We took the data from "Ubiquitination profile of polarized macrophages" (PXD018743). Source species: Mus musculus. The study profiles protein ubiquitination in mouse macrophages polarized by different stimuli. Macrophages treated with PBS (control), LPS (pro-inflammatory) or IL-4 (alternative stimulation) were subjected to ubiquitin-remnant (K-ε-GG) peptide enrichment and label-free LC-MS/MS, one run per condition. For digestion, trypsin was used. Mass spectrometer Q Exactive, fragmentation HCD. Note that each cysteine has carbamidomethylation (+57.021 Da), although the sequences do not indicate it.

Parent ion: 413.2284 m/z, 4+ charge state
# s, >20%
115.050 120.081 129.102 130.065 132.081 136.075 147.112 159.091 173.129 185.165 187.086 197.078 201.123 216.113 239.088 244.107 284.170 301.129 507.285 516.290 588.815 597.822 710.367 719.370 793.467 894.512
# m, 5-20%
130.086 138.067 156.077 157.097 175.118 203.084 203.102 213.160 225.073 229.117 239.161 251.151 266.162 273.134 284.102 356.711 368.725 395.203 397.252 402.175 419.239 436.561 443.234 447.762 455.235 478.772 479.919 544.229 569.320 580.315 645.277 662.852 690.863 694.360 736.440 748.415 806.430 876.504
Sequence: IVGWYHTGPK(+114.04)LHK
Match probability: 0.99
Modified residues: a diglycine remnant of ubiquitin on K10
Chemical formula: C78H116N22O18
Explained intensity: 67%
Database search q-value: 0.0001
Species: Mus musculus
Precursor neutral mass: 1648.884 Da
Order taken from the database: I1-V2, P9-K10
Fragment annotation: 147.112 y1; 284.170 y2; 397.252 y3; 736.440 y5; 368.725 y5++; 793.467 y6; 894.512 y7; 447.762 y7++; 516.290 y8++; 597.822 y9++; 690.863 y10++; 719.370 y11++; 479.919 y11+++; 213.160 b2; 129.102 y1-H2O; 130.086 y1-NH3; 266.162 y2-H2O; 876.504 y7-H2O; 507.285 y8-H2O++; 588.815 y9-H2O++; 710.367 y11-H2O++; 185.165 a2; 157.097 int VG; 216.113 int GW-CO; 244.107 int GW; 251.151 int LH; 273.134 int YH-CO; 301.129 int YH; 402.175 int YHT; 544.229 int GWYH; 136.075 imm Y; 159.091 imm W